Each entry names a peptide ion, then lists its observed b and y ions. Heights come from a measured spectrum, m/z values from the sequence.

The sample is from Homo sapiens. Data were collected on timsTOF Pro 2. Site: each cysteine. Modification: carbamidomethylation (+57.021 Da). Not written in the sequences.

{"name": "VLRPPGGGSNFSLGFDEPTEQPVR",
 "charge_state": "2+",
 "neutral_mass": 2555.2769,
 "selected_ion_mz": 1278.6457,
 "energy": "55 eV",
 "peaks": {"955.484": [999, "y8"],"499.299": [955, "y4"],"826.442": [877, "y7"],"628.341": [777, "y5"],"935.506": [744, "b10"]}}

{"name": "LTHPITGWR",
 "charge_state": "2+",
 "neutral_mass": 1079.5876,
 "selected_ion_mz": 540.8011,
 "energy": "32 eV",
 "peaks": {"729.404": [999, "y6"],"352.198": [291, "b3"],"519.267": [286, "y4"],"866.463": [283, "y7"],"632.352": [256, "y5"],"720.404": [216, "b7"],"967.511": [137, "y8"]}}

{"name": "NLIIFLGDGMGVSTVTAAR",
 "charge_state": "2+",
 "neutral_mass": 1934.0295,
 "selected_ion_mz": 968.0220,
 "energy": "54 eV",
 "peaks": {"601.371": [999, "b5"],"341.218": [888, "b3"],"705.389": [771, "y7"],"861.479": [660, "y9"],"1221.589": [491, "y13"],"618.357": [432, "y6"],"992.519": [403, "y10"],"1481.742": [397, "y15"],"1594.826": [333, "y16"],"517.309": [327, "y5"],"1049.541": [280, "y11"],"454.302": [216, "b4"],"1164.568": [216, "y12"]}}

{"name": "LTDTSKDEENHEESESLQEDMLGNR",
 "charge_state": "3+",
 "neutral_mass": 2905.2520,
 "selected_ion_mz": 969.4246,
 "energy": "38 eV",
 "peaks": {"872.861": [999, "b15 2+"],"764.824": [965, "b13 2+"],"346.183": [721, "y3"],"635.781": [687, "b11 2+"],"972.919": [664, "b17 2+"],"808.340": [619, "b14 2+"],"890.410": [619, "b8"],"1130.967": [619, "y19 2+"],"705.335": [562, "y6"],"700.302": [534, "b12 2+"],"1289.054": [511, "y22 2+"],"1281.045": [488, "b22 2+"],"459.267": [477, "y4"],"916.377": [477, "b16 2+"],"1101.469": [477, "b19 2+"],"1036.948": [465, "b18 2+"],"1238.530": [397, "y21 2+"],"1158.983": [346, "b20 2+"],"962.436": [324, "y8"],"646.341": [318, "b6"],"761.368": [307, "b7"],"1019.453": [307, "b9"],"518.246": [278, "b5"],"1162.552": [272, "y10"],"1075.520": [267, "y9"],"1378.627": [244, "y12"],"754.338": [221, "y13 2+"],"834.377": [193, "y7"],"1291.595": [108, "y11"]}}

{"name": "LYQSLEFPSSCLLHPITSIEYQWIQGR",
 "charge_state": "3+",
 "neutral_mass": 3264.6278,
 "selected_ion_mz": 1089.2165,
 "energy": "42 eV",
 "peaks": {"1193.105": [999, "y20 2+"],"659.362": [827, "y5"],"881.440": [605, "b7"],"605.329": [500, "b5"],"1057.546": [486, "y17 2+"],"405.213": [433, "b3"],"1266.639": [429, "y21 2+"],"1094.061": [385, "b19 2+"],"734.372": [380, "b6"],"950.484": [331, "y7"],"1152.557": [292, "b10"]}}

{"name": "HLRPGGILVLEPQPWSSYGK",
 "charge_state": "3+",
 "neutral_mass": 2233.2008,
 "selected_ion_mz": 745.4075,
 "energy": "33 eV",
 "peaks": {"472.295": [999, "b9 2+"],"422.761": [473, "b8 2+"],"824.394": [462, "y7"],"589.777": [329, "y10 2+"],"593.359": [300, "b11 2+"],"528.837": [290, "b10 2+"],"943.584": [269, "b9"],"525.256": [259, "y9 2+"],"541.262": [245, "y5"],"731.431": [243, "b7"],"641.885": [238, "b12 2+"],"1291.632": [228, "y11"],"1056.668": [189, "b10"],"646.320": [183, "y11 2+"],"1049.505": [173, "y9"],"367.198": [169, "y3"],"992.536": [142, "y18 2+"],"1178.548": [140, "y10"],"1185.710": [130, "b11"],"952.452": [109, "y8"],"844.515": [92, "b8"]}}

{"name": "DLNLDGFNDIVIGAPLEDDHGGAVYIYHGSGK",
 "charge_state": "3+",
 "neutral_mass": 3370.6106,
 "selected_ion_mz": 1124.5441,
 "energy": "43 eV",
 "peaks": {"348.188": [999, "y4"],"957.953": [934, "y18 2+"],"1021.982": [898, "y20 2+"],"993.471": [844, "y19 2+"],"889.405": [767, "b8"],"485.247": [755, "y5"],"1117.516": [719, "b10"],"343.161": [666, "b3"],"1460.692": [619, "y14"],"673.336": [595, "y13 2+"],"456.245": [553, "b4"],"1184.600": [553, "y23 2+"],"648.310": [541, "y6"],"1078.524": [529, "y21 2+"],"1401.180": [505, "y27 2+"],"1299.135": [464, "y25 2+"],"1242.114": [399, "y24 2+"],"1329.668": [392, "b12"],"628.294": [369, "b6"],"1458.694": [363, "y28 2+"],"775.362": [357, "b7"],"924.457": [351, "y8"],"571.272": [280, "b5"],"1372.669": [59, "y26 2+"],"1216.584": [54, "b11"]}}

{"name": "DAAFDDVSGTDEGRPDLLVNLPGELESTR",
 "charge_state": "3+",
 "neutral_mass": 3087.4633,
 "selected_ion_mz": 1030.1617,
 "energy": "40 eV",
 "peaks": {"821.331": [999, "b8"],"933.508": [985, "y17 2+"],"937.924": [836, "b18 2+"],"1178.059": [829, "b23 2+"],"405.177": [788, "b4"],"1055.542": [741, "y19 2+"],"520.204": [727, "b5"],"501.267": [720, "y9 2+"],"1134.577": [700, "y21 2+"],"1044.479": [673, "b20 2+"],"1178.093": [652, "y22 2+"],"1285.141": [639, "y24 2+"],"734.299": [632, "b7"],"881.382": [598, "b17 2+"],"888.442": [591, "y8"],"635.231": [550, "b6"],"734.368": [530, "y6"],"1115.569": [517, "y10"],"979.400": [469, "b10"],"1106.066": [462, "y20 2+"],"1101.021": [394, "b21 2+"],"1342.654": [380, "y25 2+"],"791.389": [299, "y7"]}}

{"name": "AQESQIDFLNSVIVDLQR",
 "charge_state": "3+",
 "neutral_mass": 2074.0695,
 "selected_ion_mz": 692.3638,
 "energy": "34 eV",
 "peaks": {"1156.668": [999, "y10"],"630.357": [931, "y5"],"919.416": [876, "b8"],"929.541": [820, "y8"],"372.224": [654, "y6 2+"],"772.347": [629, "b7"],"531.289": [611, "y4"],"1032.500": [592, "b9"],"416.262": [586, "y3"],"657.320": [542, "b6"],"1043.584": [542, "y9"],"842.509": [407, "y7"],"743.441": [370, "y6"]}}

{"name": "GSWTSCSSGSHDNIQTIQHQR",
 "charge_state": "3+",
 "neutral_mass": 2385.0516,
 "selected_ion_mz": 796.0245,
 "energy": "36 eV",
 "peaks": {"1028.467": [999, "y18 2+"],"854.411": [533, "y15 2+"],"934.427": [504, "y16 2+"],"767.379": [501, "y13 2+"],"810.896": [477, "y14 2+"],"626.823": [407, "y10 2+"],"519.220": [365, "b5"],"977.943": [348, "y17 2+"],"738.794": [342, "b14 2+"],"679.250": [318, "b6"],"568.295": [300, "y4"],"910.485": [298, "y7"],"331.140": [286, "b3"],"1023.569": [239, "y8"],"432.188": [233, "b4"],"681.379": [227, "y5"],"695.353": [224, "y11 2+"],"1042.448": [197, "b19 2+"],"1252.639": [156, "y10"],"782.427": [106, "y6"],"802.823": [32, "b15 2+"]}}

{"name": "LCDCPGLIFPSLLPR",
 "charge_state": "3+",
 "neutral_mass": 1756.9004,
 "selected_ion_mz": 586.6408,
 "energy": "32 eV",
 "peaks": {"682.425": [999, "y6"],"829.493": [993, "y7"],"385.256": [683, "y3"],"646.232": [612, "b5"],"549.180": [503, "b4"],"816.338": [483, "b7"],"929.422": [470, "b8"],"585.372": [419, "y5"],"703.254": [329, "b6"],"528.334": [322, "y9 2+"],"942.577": [58, "y8"]}}

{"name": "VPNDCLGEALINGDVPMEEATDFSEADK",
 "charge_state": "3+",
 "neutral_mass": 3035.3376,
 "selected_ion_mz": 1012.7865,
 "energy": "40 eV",
 "peaks": {"735.309": [999, "y13 2+"],"462.219": [966, "y4"],"586.229": [608, "b5"],"885.377": [463, "b8"],"983.432": [416, "y9"],"984.431": [405, "y18 2+"],"333.177": [387, "y3"],"699.313": [351, "b6"],"956.414": [348, "b9"],"549.251": [340, "y5"],"927.889": [333, "y17 2+"],"912.395": [319, "y8"],"1372.557": [319, "y12"],"1069.498": [315, "b10"],"811.347": [290, "y7"],"696.320": [243, "y6"],"1469.610": [243, "y13"],"1468.674": [214, "b14"],"1567.742": [181, "b15"],"1182.582": [156, "b11"],"1241.517": [83, "y11"]}}